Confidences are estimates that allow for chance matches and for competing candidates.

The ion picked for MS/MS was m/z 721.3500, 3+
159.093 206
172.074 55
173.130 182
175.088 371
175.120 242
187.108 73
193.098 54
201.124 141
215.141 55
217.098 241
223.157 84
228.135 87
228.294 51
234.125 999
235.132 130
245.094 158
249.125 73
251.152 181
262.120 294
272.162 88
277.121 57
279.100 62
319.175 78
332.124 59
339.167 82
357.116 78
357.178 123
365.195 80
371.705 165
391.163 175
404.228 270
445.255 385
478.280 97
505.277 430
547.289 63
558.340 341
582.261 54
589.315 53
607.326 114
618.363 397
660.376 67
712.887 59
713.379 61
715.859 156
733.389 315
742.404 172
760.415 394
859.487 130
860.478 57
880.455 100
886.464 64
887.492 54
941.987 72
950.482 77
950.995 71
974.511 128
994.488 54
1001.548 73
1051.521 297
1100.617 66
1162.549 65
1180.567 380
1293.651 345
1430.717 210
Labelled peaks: 159.09 -> W immonium, 173.13 -> a2, 175.12 -> y1, 201.12 -> b2, 272.16 -> b3, 445.26 -> y4, 558.34 -> y5, 582.26 -> b5, 760.42 -> y6, 859.49 -> y7, 974.51 -> y8
First choice: SLAYM[+15.9949]LSDAGYDVW[+15.9949]LGNVR (90%)
Precursor error: +6.1 ppm
Share of listed intensity explained: 22%
Backbone bonds with an ion: 9 of 18
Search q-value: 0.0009
Protein match: Egg-specific protein (693022, Q17219)
Protein positions: 257-275
Precursor neutral mass: 2161.028 Da
Residues the ladder does not order: S1-L2, Y4-M5, L6-Y11, G16-V18

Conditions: Sample origin: Bombyx mori. Experimental condition: material: whole animal; time: egg, freshly laid (white); stage: egg. Protease used: trypsin. Fragmentation: HCD; instrument: Orbitrap Exploris 480.